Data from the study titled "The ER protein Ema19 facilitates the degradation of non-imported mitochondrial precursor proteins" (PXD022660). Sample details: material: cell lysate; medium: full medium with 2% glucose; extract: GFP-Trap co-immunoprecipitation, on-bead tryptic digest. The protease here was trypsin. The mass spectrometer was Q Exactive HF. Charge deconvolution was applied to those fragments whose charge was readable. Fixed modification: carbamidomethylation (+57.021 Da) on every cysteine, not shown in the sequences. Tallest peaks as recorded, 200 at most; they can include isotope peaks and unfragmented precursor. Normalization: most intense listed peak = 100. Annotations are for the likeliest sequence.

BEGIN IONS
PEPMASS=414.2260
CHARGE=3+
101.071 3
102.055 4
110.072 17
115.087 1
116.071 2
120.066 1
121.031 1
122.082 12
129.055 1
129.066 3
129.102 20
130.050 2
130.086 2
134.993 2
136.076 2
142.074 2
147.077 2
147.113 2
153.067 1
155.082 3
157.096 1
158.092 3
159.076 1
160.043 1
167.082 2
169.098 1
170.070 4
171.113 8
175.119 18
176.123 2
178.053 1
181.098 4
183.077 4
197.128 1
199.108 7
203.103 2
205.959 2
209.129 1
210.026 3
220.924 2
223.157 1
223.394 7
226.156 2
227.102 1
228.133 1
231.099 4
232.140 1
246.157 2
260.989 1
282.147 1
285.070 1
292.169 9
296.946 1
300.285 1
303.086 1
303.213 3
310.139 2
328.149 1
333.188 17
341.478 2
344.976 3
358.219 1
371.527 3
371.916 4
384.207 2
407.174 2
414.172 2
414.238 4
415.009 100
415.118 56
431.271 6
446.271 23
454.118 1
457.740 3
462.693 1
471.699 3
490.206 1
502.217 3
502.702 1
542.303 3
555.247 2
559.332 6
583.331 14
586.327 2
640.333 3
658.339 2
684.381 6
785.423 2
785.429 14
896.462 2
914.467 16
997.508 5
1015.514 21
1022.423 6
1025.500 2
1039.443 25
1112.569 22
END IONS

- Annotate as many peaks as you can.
  - y(1), 175.119
- y(2), 246.157
- y(3), 333.188
- y(4), 446.271
- y(5), 583.331
- y(5)(2+), 292.169
- y(6), 684.381
- y(7), 785.429
- y(8), 914.467
- y(8)(2+), 457.740
- y(9), 1015.514
- y(10), 1112.569
- y(10)(3+), 371.527
- b(2), 226.156
- b(6), 658.339
- y(1)-NH3, 158.092
- y(7)-H2O(2+), 384.207
- y(8)-H2O, 896.462
- y(9)-H2O, 997.508
- b(2)-NH3, 209.129
- b(6)-H2O, 640.333
- int. SA, 159.076
- int. PT-CO, 171.113
- int. PT-H2O, 181.098
- int. PT, 199.108
- int. TT, 203.103
- int. TE, 231.099
- int. PTE-H2O, 310.139
- int. PTE, 328.149
- immonium E, 102.055
- immonium H, 110.072
- y(1) iso1, 176.123

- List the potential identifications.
  KPTETTHLSAR (confident)